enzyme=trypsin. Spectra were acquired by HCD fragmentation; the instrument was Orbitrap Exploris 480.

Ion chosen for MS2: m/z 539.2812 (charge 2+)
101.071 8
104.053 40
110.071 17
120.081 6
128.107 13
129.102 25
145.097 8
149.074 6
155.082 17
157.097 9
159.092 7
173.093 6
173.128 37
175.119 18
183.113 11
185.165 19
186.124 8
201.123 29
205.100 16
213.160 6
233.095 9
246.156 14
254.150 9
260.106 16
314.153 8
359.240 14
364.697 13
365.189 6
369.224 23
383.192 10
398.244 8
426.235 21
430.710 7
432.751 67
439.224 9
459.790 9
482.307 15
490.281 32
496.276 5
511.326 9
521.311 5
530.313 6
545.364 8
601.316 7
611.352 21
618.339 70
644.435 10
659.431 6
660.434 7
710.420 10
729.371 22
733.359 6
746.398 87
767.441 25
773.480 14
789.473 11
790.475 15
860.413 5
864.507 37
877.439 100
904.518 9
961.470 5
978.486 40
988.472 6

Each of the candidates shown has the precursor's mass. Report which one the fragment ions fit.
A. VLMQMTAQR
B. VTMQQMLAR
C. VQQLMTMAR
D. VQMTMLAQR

It is B, VTMQQMLAR. Totals of matched b and y ions: 3 for A, 10 for B, 3 for C and 3 for D.

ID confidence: almost certain
Labelled peaks: immonium Q 101.071, immonium M 104.053, a(2) 173.128, y(1) 175.119, b(2)-18 183.113, b(2) 201.123, int TM-28 205.100, int TM 233.095, y(2) 246.156, int MQ 260.106, b(3)-18 314.153, y(3) 359.240, y(6)-17^2 365.189, y(7)-17^2 430.710, y(7)^2 439.224, y(4) 490.281, y(5)-17 601.316, y(5) 618.339, y(6)-17 729.371, y(6) 746.398, y(7)-17 860.413, y(7) 877.439, y(8) 978.486
Likely interfering peptide: VIPGVELPPR, charge 2, m/z 538.83; its peaks: b(2) 213.160, y(3) 369.224, y(4) 482.307, y(5) 611.352, y(6) 710.420, y(7) 767.441